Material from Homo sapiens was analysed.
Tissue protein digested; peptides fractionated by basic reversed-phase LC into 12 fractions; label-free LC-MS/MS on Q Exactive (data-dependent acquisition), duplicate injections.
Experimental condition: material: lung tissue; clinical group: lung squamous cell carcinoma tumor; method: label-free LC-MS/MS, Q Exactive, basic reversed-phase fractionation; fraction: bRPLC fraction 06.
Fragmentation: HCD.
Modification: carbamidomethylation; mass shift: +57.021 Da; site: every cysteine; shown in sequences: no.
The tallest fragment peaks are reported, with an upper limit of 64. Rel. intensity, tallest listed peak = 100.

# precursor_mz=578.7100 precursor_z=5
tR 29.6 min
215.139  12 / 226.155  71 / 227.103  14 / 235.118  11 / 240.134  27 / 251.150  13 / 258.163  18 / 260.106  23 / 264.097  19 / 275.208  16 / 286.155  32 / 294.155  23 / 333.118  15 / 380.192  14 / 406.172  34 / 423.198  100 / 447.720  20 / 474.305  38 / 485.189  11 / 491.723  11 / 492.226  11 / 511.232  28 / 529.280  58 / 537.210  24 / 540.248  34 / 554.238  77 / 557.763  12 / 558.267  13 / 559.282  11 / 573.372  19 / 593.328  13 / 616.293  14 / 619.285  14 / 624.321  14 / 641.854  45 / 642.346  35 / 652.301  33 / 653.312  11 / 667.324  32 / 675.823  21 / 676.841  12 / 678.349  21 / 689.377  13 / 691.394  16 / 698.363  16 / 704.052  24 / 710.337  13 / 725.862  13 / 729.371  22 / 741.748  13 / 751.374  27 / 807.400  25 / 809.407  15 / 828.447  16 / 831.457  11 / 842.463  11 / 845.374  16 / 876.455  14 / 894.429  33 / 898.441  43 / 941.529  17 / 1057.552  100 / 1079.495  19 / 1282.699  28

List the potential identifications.
  [Carbamyl]-HIEMILTEKEQIVPKPEEEVAQKK - probable

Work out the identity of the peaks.
y2 275.21, b2 294.16, b3 423.20, y4 474.31, int PEEE 485.19, y9^2+ 529.28, b4 554.24, y5 573.37, y10^2+ 593.33, y11^2+ 641.85, b5 667.32, y12^2+ 691.39, y18^3+ 704.05, int PKPEEE 710.34, y19^3+ 741.75, y7 831.46, y9 1057.55, y11 1282.70